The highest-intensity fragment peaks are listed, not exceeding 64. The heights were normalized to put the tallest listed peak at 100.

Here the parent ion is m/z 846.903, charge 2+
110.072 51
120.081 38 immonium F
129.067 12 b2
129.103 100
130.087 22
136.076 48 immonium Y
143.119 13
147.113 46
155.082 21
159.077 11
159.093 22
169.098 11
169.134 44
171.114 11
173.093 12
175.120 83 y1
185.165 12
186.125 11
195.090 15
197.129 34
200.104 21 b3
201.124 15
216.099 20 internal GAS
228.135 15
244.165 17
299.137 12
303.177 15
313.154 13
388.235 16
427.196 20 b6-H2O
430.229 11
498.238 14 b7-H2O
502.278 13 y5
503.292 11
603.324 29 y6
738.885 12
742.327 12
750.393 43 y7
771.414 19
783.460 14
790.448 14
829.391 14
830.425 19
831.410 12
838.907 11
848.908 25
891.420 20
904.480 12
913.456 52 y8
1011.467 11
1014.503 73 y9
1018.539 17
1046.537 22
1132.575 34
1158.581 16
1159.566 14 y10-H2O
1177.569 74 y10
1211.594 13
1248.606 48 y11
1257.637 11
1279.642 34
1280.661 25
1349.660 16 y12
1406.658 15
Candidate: AGASGTAYTYFTAANAR, 0.99
Modifications: none
Chemical formula: C74H109N21O25
Theoretical neutral mass: 1691.7903 Da
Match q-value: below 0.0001
Observed mass: 1691.791 Da
Stretches of unproven order: A1-G2, S4-G5, A13-A16

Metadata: Protease for the digest: trypsin. Note that fragmentation was by HCD.